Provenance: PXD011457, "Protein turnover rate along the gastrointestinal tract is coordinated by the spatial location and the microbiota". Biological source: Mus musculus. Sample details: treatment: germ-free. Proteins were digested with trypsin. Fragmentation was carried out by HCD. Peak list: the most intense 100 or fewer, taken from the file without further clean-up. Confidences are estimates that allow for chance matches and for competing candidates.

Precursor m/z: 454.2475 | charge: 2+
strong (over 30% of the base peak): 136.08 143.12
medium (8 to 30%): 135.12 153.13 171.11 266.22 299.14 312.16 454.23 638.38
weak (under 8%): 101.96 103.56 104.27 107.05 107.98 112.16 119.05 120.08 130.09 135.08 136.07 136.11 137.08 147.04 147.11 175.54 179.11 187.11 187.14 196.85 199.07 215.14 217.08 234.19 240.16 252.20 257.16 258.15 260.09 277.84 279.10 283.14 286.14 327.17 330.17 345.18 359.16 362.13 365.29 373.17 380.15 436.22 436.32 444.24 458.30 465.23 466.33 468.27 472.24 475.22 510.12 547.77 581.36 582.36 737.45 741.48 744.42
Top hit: YYDTLVK[Label:13C(6)]
Est. probability: 0.98
Alternative assignments: n/a
Modified residues: a heavy SILAC label on K7; Molecular formula: C37[13C]6H64N8O13; Theoretical neutral mass: 906.4794 Da; Mass error: +1.1 ppm; Matched intensity: 54%; Cleavages seen: 6 of 6; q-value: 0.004; Source protein: Ras GTPase-activating-like protein IQGAP2 (Iqgap2, Q3UQ44); Species: Mus musculus; Order not fixed by the main ion series: none
Peaks accounted for: 153.13 (y1) | 252.20 (y2) | 365.29 (y3) | 466.33 (y4) | 581.36 (y5) | 744.42 (y6) | 135.12 (y1-H2O) | 136.11 (y1-NH3) | 234.19 (y2-H2O) | 299.14 (a2) | 187.14 (TL-CO internal) | 199.07 (DT-H2O internal) | 215.14 (TL internal) | 217.08 (DT internal) | 279.10 (YD internal) | 312.16 (DTL-H2O internal) | 330.17 (DTL internal) | 362.13 (YDT-H2O internal) | 380.15 (YDT internal) | 136.08 (immonium Y) | 137.08 (immonium Y 13C) | 582.36 (y5 13C)